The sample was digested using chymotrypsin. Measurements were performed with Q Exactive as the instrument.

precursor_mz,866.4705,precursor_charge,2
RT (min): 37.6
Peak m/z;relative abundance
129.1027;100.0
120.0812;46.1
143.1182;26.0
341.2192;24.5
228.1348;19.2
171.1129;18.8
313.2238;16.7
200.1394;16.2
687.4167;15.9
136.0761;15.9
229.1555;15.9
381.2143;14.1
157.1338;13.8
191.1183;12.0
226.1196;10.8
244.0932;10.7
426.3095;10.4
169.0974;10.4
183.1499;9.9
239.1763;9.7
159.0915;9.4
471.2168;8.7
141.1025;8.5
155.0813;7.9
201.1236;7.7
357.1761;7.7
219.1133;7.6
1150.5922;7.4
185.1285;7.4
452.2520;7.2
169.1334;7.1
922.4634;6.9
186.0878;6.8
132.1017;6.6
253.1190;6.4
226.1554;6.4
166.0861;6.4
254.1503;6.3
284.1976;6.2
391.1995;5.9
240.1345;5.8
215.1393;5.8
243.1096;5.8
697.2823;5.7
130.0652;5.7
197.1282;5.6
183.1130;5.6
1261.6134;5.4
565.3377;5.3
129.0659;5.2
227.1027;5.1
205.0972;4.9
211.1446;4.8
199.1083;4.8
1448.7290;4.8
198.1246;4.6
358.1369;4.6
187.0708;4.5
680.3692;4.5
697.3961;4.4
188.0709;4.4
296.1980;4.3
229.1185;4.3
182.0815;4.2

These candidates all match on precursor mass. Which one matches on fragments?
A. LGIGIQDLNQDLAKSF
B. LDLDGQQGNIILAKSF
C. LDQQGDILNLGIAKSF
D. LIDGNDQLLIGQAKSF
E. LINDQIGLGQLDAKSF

LGIGIQDLNQDLAKSF, candidate A. Matched b and y ions: 13 for A, 6 for B, 7 for C, 4 for D and 7 for E.

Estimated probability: 0.99
Identified fragments: 120.0812 (F immonium), 143.1182 (a2), 341.2192 (b4), 228.1348 (int. GIG), 171.1129 (b2), 313.2238 (a4), 381.2143 (y3), 357.1761 (int. IQD), 1150.5922 (y10), 452.2520 (y4), 922.4634 (y8), 253.1190 (y2), 166.0861 (y1), 284.1976 (b3), 1261.6134 (y11-NH3), 565.3377 (y5), 1448.7290 (y13), 358.1369 (int. NQD), 680.3692 (y6), 697.3961 (b7)